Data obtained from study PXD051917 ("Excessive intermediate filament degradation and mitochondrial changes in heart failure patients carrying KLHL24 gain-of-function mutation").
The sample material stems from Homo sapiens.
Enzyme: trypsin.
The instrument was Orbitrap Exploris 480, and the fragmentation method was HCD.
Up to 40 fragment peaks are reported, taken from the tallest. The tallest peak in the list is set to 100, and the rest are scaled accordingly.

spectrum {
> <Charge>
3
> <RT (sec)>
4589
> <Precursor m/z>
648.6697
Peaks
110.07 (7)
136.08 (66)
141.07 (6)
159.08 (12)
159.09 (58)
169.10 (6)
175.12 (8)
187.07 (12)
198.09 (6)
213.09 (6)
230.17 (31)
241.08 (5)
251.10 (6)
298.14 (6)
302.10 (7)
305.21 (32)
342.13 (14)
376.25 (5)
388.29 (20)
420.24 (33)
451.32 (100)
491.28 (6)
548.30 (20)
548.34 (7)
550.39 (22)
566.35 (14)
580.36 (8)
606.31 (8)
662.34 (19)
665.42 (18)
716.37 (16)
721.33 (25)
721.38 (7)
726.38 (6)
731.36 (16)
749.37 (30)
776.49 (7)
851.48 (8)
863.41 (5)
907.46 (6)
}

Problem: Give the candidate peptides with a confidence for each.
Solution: [+304.2071]-N[+0.9840]QNSWGTGEDVK[+304.2071], probability 99%

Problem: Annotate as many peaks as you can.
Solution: 451.32 is y1 | 159.09 is W immonium | 420.24 is b1 | 305.21 is whole tag | 749.37 is b4 | 550.39 is y2 | 548.30 is b2 | 662.34 is b3 | 665.42 is y3 | 731.36 is b4-H2O | 159.08 is int. GT | 187.07 is int. GE | 851.48 is y5 | 721.38 is a4 | 302.10 is int. GED | 141.07 is int. GT-H2O

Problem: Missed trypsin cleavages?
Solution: None present.